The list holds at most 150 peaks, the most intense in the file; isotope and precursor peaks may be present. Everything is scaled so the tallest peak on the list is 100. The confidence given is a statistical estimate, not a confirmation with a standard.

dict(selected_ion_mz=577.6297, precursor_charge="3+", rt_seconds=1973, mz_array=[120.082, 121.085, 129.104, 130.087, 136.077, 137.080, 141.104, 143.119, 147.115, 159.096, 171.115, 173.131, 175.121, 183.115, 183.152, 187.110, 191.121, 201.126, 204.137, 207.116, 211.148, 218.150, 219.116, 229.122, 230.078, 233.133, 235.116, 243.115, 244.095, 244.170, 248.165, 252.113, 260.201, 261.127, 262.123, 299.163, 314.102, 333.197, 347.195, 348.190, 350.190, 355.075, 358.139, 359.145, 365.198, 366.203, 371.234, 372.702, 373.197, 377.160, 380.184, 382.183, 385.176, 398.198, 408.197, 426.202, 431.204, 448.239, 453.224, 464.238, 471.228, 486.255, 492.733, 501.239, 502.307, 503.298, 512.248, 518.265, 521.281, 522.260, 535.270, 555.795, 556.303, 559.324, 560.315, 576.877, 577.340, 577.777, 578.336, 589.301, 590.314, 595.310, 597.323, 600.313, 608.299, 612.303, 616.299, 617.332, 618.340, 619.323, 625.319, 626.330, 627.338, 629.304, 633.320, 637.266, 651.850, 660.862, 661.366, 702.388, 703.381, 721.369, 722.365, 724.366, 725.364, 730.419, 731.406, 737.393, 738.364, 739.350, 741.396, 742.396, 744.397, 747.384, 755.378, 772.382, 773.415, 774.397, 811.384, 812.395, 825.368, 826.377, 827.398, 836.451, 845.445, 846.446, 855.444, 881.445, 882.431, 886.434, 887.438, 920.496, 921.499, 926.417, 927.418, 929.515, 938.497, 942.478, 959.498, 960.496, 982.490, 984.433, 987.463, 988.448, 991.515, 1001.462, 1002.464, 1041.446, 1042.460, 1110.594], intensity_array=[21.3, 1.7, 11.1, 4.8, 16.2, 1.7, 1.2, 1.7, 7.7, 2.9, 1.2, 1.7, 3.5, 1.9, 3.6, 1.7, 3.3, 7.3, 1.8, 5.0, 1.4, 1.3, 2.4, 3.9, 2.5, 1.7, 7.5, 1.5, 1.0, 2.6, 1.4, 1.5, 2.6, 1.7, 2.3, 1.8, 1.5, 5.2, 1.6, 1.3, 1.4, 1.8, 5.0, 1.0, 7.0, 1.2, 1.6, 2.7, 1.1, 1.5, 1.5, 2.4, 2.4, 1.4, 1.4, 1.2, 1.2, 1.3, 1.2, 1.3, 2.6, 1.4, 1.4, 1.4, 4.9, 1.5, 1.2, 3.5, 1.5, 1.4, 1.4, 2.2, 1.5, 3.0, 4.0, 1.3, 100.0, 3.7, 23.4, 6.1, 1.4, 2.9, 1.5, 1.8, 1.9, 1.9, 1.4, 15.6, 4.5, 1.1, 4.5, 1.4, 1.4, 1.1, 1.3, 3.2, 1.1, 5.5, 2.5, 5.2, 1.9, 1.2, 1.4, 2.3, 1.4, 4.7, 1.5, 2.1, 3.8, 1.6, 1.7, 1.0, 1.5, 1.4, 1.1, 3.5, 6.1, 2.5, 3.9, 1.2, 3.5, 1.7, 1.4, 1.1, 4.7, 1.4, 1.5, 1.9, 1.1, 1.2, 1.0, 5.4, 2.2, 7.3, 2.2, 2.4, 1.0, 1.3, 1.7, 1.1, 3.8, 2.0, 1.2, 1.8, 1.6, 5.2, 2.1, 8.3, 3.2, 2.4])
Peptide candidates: {"LNHPYFNDLDNQIK": 0.99}
Precursor mass error: +14.4 ppm
Share of listed intensity explained: 29%
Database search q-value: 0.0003
Termini: one end was not made by the enzyme
Order not shown by the fragments: L1-H3, P4-Y5, N11-Q12
Annotated peaks:
147.115,y1
260.201,y2
502.307,y4
617.332,y5
730.419,y6
845.445,y7
959.498,y8
365.198,b3
625.319,b5
772.382,b6
886.434,b7
1001.462,b8
501.239,b8^2
129.104,y1-H2O
130.087,y1-NH3
371.234,y3-NH3
600.313,y5-NH3
942.478,y8-NH3
608.299,b5-NH3
984.433,b8-NH3
597.323,a5
744.397,a6
358.139,int(DNQ)
408.197,int(PYF)
471.228,int(LDNQ)
637.266,int(PYFND)
120.082,immonium F
136.077,immonium Y
121.085,immonium F iso1
137.080,immonium Y iso1
359.145,int(DNQ) iso1
366.203,b3 iso1
618.340,y5 iso1
846.446,y7 iso1
887.438,b7 iso1
960.496,y8 iso1
1002.464,b8 iso1

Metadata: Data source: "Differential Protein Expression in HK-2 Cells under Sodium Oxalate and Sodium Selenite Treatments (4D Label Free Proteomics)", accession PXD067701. Organism: Homo sapiens. Sample details: strain: HK-2; material: cells. Proteins were subjected to digestion with trypsin. These are HCD spectra acquired on Q Exactive.